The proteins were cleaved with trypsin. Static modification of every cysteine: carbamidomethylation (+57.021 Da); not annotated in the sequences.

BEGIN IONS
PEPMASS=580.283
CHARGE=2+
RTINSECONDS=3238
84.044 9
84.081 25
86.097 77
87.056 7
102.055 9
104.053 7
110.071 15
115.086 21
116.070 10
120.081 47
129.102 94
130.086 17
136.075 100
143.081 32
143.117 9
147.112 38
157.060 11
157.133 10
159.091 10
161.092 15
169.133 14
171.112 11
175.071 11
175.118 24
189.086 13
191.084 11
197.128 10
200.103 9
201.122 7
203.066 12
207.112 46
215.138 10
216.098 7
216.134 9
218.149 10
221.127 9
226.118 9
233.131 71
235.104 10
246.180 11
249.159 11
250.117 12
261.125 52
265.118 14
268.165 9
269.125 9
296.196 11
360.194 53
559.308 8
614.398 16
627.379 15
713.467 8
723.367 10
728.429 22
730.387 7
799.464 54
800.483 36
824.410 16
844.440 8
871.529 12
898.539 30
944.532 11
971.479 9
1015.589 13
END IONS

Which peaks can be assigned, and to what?
147.112: y_1, 218.149: y_2, 723.367: y_6, 824.410: y_7, 971.479: y_8, 189.086: b_2, 129.102: y_1-18, 130.086: y_1-17, 201.122: y_2-17, 161.092: a_2, 84.044: imm(E-18), 84.081: imm(K-17), 87.056: imm(N), 102.055: imm(E), 120.081: imm(F), 136.075: imm(Y)

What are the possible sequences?
STFTNYVEAK
Conf.: 0.99
Not ruled out: none in contention

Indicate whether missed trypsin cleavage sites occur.
It has none.

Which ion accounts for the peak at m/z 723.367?
That's y_6 at m/z 723.367, in other words the last 6 residues (NYVEAK), charge 1+.

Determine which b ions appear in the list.
b2.

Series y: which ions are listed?
y1, y2, y6, y7 and y8.